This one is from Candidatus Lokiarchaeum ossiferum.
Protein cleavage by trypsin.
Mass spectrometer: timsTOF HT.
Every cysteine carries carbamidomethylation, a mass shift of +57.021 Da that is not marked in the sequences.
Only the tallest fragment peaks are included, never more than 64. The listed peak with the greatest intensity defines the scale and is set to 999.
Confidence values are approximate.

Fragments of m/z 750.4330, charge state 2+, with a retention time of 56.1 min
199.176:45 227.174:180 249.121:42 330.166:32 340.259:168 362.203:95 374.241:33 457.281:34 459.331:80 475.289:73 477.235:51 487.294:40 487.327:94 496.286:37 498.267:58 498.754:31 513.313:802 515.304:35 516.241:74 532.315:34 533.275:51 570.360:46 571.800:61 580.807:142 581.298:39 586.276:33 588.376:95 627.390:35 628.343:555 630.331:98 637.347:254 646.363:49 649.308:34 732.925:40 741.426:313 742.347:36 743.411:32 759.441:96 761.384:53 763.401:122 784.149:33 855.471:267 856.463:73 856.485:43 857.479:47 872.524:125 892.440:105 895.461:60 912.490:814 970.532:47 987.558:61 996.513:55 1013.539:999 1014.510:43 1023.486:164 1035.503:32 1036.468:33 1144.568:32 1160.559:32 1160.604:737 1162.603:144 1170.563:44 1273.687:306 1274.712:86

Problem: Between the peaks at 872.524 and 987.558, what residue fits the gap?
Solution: A difference of 115.034 is observed; it matches aspartate (D), residue mass 115.027.

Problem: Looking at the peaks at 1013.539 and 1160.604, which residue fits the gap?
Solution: gap=147.065; residue=phenylalanine (F); residue mass=147.068

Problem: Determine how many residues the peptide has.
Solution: It has 13 residues.

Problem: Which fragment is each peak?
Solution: 1013.539 y9, 912.490 y8, 513.313 y4, 1160.604 y10, 628.343 y5, 741.426 y6, 1273.687 y11, 855.471 y7, 637.347 y11++, 227.174 b2, 340.259 b3, 580.807 y10++, 872.524 b8, 759.441 b7, 588.376 b5, 487.327 b4, 459.331 a4, 475.289 internal-IIFT, 571.800 y10-H2O++, 987.558 b9, 895.461 y8-NH3, 498.267 y9-H2O++, 996.513 y9-NH3, 970.532 b9-NH3, 570.360 b5-H2O, 249.121 internal-FT, 496.286 y4-NH3, 627.390 b6-H2O, 374.241 internal-IIF, 498.754 y9-NH3++

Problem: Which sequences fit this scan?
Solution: LIIFTGNLDPIQR
Probability: 0.99